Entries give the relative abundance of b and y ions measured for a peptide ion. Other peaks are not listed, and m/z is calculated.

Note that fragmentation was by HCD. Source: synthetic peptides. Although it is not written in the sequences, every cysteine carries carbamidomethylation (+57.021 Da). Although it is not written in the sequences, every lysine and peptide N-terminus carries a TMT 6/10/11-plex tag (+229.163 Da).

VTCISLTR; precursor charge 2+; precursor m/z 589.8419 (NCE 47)
175.119; 100 = y1
276.167; 18 = y2
329.239; 40 = b1
389.251; 8 = y3
430.286; 32 = b2
476.283; 9 = y4
589.367; 6 = y5
590.317; 58 = b3
703.401; 16 = b4
749.397; 5 = y6
790.433; 16 = b5
850.445; 9 = y7
903.517; 1 = b6

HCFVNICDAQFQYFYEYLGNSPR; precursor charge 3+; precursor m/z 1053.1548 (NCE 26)
175.119; 6 = y1
272.172; 19 = y2
337.668; 5 = b3^2+
359.204; 20 = y3
367.229; 8 = b1
444.223; 28 = b5^2+
473.247; 10 = y4
500.765; 16 = b6^2+
530.268; 66 = y5
580.781; 9 = b7^2+
638.294; 60 = b8^2+
643.352; 33 = y6
673.813; 36 = b9^2+
737.842; 100 = b10^2+
773.397; 18 = b4
806.416; 41 = y7
811.376; 50 = b11^2+
875.406; 73 = b12^2+
887.440; 16 = b5
935.458; 38 = y8
956.937; 53 = b13^2+
1000.524; 37 = b6
1030.471; 22 = b14^2+
1098.521; 54 = y9
1112.003; 10 = b15^2+
1176.524; 15 = b16^2+
1245.590; 43 = y10
1275.581; 10 = b8
1346.618; 13 = b9
1408.653; 30 = y11
1474.677; 6 = b10
1536.712; 14 = y12
1683.780; 7 = y13

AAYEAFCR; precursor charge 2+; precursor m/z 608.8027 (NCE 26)
175.119; 64 = y1
301.207; 47 = b1
335.150; 7 = y2
372.244; 30 = b2
482.218; 5 = y3
535.308; 24 = b3
553.255; 95 = y4
664.350; 100 = b4
682.298; 14 = y5
735.387; 69 = b5
845.361; 23 = y6
882.456; 68 = b6
916.398; 46 = y7
1042.487; 35 = b7

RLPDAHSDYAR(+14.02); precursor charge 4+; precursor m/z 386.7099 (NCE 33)
189.135; 15 = y1
193.639; 7 = b1^2+
250.181; 1 = b2^2+
260.172; 16 = y2
307.182; 8 = b6^3+
336.193; 3 = b7^3+
356.221; 100 = b4^2+
374.535; 8 = b8^3+
381.680; 4 = y6^2+
386.271; 2 = b1
391.740; 29 = b5^2+
417.199; 2 = y7^2+
423.235; 33 = y3
460.269; 13 = b6^2+
474.712; 1 = y8^2+
523.239; 2 = y9^2+
538.262; 14 = y4
561.299; 4 = b8^2+
625.294; 15 = y5
711.435; 3 = b4
782.472; 2 = b5

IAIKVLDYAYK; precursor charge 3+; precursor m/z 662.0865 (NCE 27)
343.254; 7 = b1
376.276; 7 = y1
414.291; 2 = b2
442.820; 6 = b4^2+
492.355; 12 = b5^2+
527.375; 2 = b3
539.339; 9 = y2
548.897; 20 = b6^2+
606.410; 100 = b7^2+
610.376; 8 = y3
687.942; 12 = b8^2+
723.460; 15 = b9^2+
729.442; 3 = y8^2+
773.440; 33 = y4
785.984; 3 = y9^2+
804.992; 3 = b10^2+
821.503; 10 = y10^2+
888.466; 6 = y5
1001.551; 3 = y6

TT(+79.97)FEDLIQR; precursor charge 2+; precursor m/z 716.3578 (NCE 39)
175.119; 100 = y1
303.178; 18 = y2
331.218; 44 = b1
512.232; 10 = b2
644.373; 43 = y5
773.415; 17 = y6
903.370; 17 = b5
920.484; 42 = y7
1129.538; 6 = b7